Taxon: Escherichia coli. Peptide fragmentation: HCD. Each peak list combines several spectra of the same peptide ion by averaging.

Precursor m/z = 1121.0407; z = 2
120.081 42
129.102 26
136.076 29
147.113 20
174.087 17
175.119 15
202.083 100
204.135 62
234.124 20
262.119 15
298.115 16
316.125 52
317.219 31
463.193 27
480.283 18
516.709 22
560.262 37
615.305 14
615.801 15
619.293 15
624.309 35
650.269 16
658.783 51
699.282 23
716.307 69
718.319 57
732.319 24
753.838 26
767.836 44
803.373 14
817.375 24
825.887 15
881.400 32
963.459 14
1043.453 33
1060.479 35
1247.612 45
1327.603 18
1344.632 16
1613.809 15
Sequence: NSNFFGLVDGLNFAVQYLGK with a potassium ion in place of a proton (+37.956 Da); the site is not settled
Match probability: 0.90
From protein: Outer membrane porin F (ompF, P02931)
Organism: Escherichia coli
What each peak is: F immonium at 120.081 | y1-H2O at 129.102 | Y immonium at 136.076 | y1 at 147.113 | a2 at 174.087 | b2 at 202.083 | y2 at 204.135 | int NF-CO at 234.124 | int NF at 262.119 | b3-H2O at 298.115 | b3 at 316.125 | y3 at 317.219 | b4 at 463.193 | y4 at 480.283 | y12-H2O at 1344.632 | y15-H2O at 1613.809